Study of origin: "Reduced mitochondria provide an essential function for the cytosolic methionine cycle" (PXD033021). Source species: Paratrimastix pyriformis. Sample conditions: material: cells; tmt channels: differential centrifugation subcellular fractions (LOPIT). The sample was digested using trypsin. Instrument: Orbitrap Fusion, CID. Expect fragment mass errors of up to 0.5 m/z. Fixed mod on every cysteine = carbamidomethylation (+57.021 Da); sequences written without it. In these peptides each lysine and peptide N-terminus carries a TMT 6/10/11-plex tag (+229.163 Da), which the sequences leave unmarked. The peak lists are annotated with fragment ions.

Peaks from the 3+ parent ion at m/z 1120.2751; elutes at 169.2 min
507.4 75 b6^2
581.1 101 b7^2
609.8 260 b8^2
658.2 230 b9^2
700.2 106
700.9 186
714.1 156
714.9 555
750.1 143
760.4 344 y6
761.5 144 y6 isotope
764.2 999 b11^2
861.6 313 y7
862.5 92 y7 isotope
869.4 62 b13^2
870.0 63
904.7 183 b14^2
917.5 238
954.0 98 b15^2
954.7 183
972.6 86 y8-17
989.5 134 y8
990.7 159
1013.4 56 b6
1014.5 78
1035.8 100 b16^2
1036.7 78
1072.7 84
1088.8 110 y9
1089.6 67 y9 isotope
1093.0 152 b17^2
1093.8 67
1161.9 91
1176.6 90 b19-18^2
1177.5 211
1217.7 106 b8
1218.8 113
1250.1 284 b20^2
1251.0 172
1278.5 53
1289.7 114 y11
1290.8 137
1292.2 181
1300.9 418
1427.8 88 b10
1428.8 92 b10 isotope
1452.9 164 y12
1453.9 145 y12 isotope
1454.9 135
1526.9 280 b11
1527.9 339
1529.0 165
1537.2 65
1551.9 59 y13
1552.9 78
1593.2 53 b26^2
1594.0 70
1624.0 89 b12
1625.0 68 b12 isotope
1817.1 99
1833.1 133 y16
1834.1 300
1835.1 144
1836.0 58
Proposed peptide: IFHEEQFGPIVPIAVYNSVQTPLDFIR, 0.99
Mods: only the fixed ones; Theoretical neutral mass: 3357.7964 Da; Explained intensity: 52%; Cleavages seen: 17 of 26; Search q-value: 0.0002; Protein match: Succinate-semialdehyde dehydrogenase, mitochondrial (PAPYR_4398, A0ABQ8UMG2); Location: 430-456; Organism: Paratrimastix pyriformis; Precursor neutral mass: 3357.803 Da; Order taken from the database: I1-Q6, P22-I26